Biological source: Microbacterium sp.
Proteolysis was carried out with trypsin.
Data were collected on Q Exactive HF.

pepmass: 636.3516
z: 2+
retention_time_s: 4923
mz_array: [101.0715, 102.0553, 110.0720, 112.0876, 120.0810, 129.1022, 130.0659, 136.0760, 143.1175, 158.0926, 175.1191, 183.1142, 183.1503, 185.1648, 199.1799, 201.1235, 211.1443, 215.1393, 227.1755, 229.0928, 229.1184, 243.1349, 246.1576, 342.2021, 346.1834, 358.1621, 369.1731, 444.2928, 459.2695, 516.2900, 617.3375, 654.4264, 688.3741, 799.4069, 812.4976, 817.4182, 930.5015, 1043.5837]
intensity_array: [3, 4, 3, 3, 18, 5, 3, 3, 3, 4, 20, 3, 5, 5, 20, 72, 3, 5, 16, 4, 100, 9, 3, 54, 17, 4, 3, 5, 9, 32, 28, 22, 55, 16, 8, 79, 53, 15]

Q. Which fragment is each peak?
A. 175.1191 is y1 +R | 346.1834 is y4 +GGG | 459.2695 is y5 +L | 516.2900 is y6 +G | 617.3375 is y7 +T | 688.3741 is y8 +A | 817.4182 is y9 +E | 930.5015 is y10 +L | 1043.5837 is y11 +L | 229.1184 is b2 +DL | 342.2021 is b3 +L | 158.0926 is y1-17 | 799.4069 is y9-18 | 201.1235 is a2 | 199.1799 is LL-28 internal | 215.1393 is LE-28 internal | 227.1755 is LL internal | 243.1349 is LE internal | 102.0553 is immonium E | 112.0876 is immonium R-17

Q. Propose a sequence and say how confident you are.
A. DLLLEATGLGGGR 0.99

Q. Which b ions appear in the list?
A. b2 and b3.

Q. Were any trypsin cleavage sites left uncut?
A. Zero missed sites.

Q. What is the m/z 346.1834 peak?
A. The ion y4 gives the peak at m/z 346.1834; it corresponds to the last 4 residues (GGGR), charge 1+.